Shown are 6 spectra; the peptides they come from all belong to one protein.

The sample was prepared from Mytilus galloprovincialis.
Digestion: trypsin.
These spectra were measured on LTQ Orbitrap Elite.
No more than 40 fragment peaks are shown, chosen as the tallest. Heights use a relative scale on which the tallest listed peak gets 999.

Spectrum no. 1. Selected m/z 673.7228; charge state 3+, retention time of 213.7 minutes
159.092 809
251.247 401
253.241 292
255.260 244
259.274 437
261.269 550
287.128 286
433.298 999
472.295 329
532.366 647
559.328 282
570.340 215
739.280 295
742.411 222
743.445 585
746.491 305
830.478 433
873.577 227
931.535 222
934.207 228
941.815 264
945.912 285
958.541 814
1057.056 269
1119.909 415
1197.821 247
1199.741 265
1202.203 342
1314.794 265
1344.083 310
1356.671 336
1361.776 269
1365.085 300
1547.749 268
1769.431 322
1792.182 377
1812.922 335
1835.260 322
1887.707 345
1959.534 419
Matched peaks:
433.298,y2 +GK[TMT6plex]
532.366,y3 +V
746.491,y5 +TL
472.295,b2 +[TMT6plex]-LE
559.328,b3 +S
743.445,b5 +LA
830.478,b6 +S
958.541,b7 +Q
159.092,imm(W)
Candidates, best first: {"[TMT6plex]-LESLASQWETLVGK[TMT6plex]": "firm, 99%"}

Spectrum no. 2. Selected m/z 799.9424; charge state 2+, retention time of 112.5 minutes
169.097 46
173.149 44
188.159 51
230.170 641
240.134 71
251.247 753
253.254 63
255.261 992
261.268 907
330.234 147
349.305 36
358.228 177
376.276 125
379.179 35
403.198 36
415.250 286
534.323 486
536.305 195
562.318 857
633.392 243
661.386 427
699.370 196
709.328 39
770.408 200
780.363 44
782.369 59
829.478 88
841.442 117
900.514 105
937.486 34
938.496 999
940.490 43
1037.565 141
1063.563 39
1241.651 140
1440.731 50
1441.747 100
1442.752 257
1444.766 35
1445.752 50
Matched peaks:
376.276,y1 +K[TMT6plex]
536.305,y2 +C[Carbamidomethyl]
699.370,y3 +Y
770.408,y4 +A
841.442,y5 +A
938.496,y6 +P
1037.565,y7 +V
1241.651,y9 +GF
358.228,b1 +[TMT6plex]-Q
415.250,b2 +G
562.318,b3 +F
661.386,b4 +V
829.478,b6 +PA
900.514,b7 +A
330.234,a1
534.323,a3
633.392,a4
169.097,internal PA
240.134,internal PAA
403.198,internal PAAY
230.170,cleaved tag
Candidates, best first: {"[TMT6plex]-QGFVPAAYC[Carbamidomethyl]K[TMT6plex]": "firm, 99%"}

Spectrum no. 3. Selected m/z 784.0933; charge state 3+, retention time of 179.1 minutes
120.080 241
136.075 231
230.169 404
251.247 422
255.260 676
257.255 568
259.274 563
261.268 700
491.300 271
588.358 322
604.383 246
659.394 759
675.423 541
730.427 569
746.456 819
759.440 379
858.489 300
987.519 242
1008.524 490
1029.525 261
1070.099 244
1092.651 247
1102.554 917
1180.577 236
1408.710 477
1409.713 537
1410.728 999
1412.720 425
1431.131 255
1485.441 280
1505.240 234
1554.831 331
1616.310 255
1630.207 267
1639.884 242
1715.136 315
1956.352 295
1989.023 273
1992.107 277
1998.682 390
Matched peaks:
491.300,y2 +DK[TMT6plex]
604.383,y3 +L
675.423,y4 +A
746.456,y5 +A
588.358,b4
659.394,b5 +A
730.427,b6 +A
858.489,b7 +Q
987.519,b8 +E
1102.554,b9 +D
120.080,imm(F)
230.169,cleaved tag
Candidates, best first: {"[TMT6plex]-ASLSAAQEDFNQLAALDK[TMT6plex]": "firm, 99%"}

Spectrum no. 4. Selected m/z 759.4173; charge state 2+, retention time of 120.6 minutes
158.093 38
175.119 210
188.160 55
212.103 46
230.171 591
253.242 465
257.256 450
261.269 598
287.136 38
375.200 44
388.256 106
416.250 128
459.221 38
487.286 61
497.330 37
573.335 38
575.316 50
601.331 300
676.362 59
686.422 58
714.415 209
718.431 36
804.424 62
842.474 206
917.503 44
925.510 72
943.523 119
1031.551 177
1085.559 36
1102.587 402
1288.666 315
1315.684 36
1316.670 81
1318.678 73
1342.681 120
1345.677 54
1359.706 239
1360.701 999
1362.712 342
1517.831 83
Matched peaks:
175.119,y1 +R
375.200,y3 +AE
575.316,y5 +VT
676.362,y6 +T
804.424,y7 +Q
917.503,y8 +L
1031.551,y9 +N
1102.587,y10 +A
416.250,b1 +[TMT6plex]-W
487.286,b2 +A
601.331,b3 +N
714.415,b4 +L
842.474,b5 +Q
943.523,b6 +T
158.093,y1-NH3
287.136,y2-NH3
459.221,y4-NH3
1085.559,y10-NH3
925.510,b6-H2O
388.256,a1
573.335,a3
686.422,a4
1517.831,precursor
230.171,cleaved tag
Candidates, best first: {"[TMT6plex]-WANLQTVTAER": "firm, 99%"}

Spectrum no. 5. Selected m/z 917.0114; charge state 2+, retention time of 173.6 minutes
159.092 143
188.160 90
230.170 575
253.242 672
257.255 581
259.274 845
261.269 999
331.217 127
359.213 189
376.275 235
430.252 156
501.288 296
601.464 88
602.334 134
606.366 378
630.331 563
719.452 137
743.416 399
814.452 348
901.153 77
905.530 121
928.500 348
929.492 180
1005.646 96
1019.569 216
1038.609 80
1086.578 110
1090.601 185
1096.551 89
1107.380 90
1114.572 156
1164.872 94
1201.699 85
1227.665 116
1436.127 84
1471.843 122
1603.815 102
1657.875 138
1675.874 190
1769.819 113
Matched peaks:
376.275,y1 +K[TMT6plex]
606.366,y3 +TE
719.452,y4 +I
905.530,y5 +W
1019.569,y6 +N
1090.601,y7 +A
359.213,b1 +[TMT6plex]-E
430.252,b2 +A
501.288,b3 +A
630.331,b4 +E
743.416,b5 +L
814.452,b6 +A
928.500,b7 +N
1114.572,b8 +W
1227.665,b9 +I
1096.551,b8-H2O
331.217,a1
602.334,a4
1086.578,a8
159.092,imm(W)
230.170,cleaved tag
Candidates, best first: {"[TMT6plex]-EAAELANWITEK[TMT6plex]": "firm, 99%"}

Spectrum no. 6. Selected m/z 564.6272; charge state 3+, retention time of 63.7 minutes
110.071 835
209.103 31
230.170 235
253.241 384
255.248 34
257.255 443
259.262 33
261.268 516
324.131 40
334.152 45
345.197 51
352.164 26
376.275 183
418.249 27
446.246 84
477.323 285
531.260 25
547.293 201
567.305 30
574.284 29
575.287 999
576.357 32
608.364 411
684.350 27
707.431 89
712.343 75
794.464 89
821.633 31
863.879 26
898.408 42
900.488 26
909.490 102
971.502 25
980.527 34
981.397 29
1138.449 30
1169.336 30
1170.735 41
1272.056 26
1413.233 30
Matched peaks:
376.275,y1 +K[TMT6plex]
477.323,y2 +T
608.364,y3 +M
707.431,y4 +V
794.464,y5 +S
909.490,y6 +D
980.527,y7 +A
345.197,b1 +[TMT6plex]-D
446.246,b2 +T
575.287,b3 +E
712.343,b4 +H
898.408,b6 +AD
418.249,a2
547.293,a3
684.350,a4
209.103,internal HA
324.131,internal HAD
110.071,imm(H)
230.170,cleaved tag
Candidates, best first: {"[TMT6plex]-DTEHADSVMTK[TMT6plex]": "firm, 99%"}

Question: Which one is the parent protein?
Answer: Spectrin alpha (MGAL_10B045158, A0A8B6D810).